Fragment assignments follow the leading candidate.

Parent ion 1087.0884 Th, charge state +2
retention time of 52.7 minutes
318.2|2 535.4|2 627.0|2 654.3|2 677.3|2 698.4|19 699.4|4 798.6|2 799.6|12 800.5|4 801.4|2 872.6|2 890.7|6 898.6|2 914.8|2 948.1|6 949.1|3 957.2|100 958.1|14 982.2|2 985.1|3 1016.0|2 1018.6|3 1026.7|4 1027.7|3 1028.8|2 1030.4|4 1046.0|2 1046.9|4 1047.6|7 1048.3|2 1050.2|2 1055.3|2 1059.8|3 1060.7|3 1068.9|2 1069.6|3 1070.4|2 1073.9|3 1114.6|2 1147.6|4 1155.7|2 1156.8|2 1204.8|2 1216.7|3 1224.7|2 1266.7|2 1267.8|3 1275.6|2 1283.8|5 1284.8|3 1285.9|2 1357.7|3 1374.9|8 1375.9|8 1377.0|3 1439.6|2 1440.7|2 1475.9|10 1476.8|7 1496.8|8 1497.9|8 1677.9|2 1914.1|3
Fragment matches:
698.4: y7
799.6: y8
898.6: y9
1026.7: y11
1283.8: y13
1496.8: y16
798.6: y17++
957.2: y20++
890.7: b9
1018.6: b10
1147.6: b11
1275.6: b13
1374.9: b14
1475.9: b15
1266.7: y13-NH3
948.1: y20-H2O++
872.6: b9-H2O
1357.7: b14-NH3
699.4: y7 iso1
800.5: y8 iso1
1027.7: y11 iso1
1284.8: y13 iso1
1375.9: b14 iso1
1476.8: b15 iso1
1497.9: y16 iso1
Suggested sequence: FLPGYVGGVQEGAVTPAGIVNK
Assignment confidence: secure
Alternatives: -
Modifications: none
Elemental formula: C100H157N25O29
Theoretical neutral mass: 2172.1579 Da
Share of listed intensity explained: 69%
Protein: 7-dehydrocholesterol reductase (DHCR7, A0A8C0PLQ7)
Order taken from the database: F1-L2, P3-Y5, G7-V9, G12-A13, P16-K22

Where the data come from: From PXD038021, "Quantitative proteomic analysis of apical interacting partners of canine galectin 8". Sample from Canis lupus familiaris. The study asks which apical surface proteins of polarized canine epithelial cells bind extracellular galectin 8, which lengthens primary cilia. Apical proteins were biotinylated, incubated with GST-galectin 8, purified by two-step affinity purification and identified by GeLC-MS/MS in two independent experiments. The protein sample was treated with trypsin for digestion. Instrument: LTQ Orbitrap Elite (fragmentation by CID). Fragment m/z values are accurate only to about 0.5.